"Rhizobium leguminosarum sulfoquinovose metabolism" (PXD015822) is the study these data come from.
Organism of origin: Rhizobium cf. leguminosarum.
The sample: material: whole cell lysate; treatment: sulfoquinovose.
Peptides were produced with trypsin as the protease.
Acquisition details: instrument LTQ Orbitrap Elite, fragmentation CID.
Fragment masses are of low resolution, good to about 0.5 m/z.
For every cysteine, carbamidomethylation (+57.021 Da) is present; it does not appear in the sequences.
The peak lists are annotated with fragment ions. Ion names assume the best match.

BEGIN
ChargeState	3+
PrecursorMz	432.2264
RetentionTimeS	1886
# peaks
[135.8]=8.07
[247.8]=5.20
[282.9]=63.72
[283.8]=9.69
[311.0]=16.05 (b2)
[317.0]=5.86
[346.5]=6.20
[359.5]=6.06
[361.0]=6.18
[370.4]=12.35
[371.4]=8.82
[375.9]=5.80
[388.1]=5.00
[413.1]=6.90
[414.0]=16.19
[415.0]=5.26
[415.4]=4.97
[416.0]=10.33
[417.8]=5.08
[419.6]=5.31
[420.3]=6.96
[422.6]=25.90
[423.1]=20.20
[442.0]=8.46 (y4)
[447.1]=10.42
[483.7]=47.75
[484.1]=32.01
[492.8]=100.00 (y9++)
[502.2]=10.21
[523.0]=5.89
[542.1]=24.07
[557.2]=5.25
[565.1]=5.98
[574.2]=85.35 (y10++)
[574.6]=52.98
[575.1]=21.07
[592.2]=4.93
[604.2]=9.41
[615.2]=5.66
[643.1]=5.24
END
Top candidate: FYELGDKPPTK, highly likely, 95%
PTMs: none; Elemental formula: C61H91N13O18; Theoretical neutral mass: 1293.6605 Da; Matched intensity: 30%; Order taken from the database: E3-K7, P8-K11